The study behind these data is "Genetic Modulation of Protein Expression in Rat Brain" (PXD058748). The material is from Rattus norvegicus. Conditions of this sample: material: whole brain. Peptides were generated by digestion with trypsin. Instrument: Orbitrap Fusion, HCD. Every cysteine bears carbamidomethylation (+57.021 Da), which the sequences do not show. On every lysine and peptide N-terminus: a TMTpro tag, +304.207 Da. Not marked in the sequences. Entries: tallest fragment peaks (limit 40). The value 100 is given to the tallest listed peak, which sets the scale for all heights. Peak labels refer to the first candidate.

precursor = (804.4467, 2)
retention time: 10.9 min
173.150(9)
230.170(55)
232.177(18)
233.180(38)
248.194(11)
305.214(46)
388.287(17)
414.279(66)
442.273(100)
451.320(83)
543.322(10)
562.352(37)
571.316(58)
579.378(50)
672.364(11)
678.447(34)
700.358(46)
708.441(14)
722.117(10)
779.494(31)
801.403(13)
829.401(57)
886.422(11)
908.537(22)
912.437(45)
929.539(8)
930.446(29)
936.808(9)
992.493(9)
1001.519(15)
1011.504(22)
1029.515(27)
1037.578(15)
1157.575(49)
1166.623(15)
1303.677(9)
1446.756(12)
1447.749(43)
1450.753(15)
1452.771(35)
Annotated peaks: 442.273 b1, 451.320 y1, 414.279 a1, 571.316 b2, 829.401 b4, 579.378 y2, 1157.575 b7, 305.214 intact tag, 700.358 b3, 912.437 b5-18, 562.352 y2-17, 678.447 y3, 779.494 y4, 930.446 b5, 1029.515 b6, 1011.504 b6-18, 908.537 y5, 1166.623 y7, 1037.578 y6, 1001.519 a6, 801.403 a4, 672.364 a3, 543.322 a2
Sequences that fit:
1. HEEETVQK - almost certain, 99%
Modified residues: only the fixed ones | Formula: C57[13C]14H116N14[15N]4O23 | Monoisotopic mass: 1606.8812 Da | Precursor error: -1.5 ppm | From protein: Rab3 GTPase-activating protein non-catalytic subunit (Rab3gap2, Q5U1Z0) | Position in protein: 354-361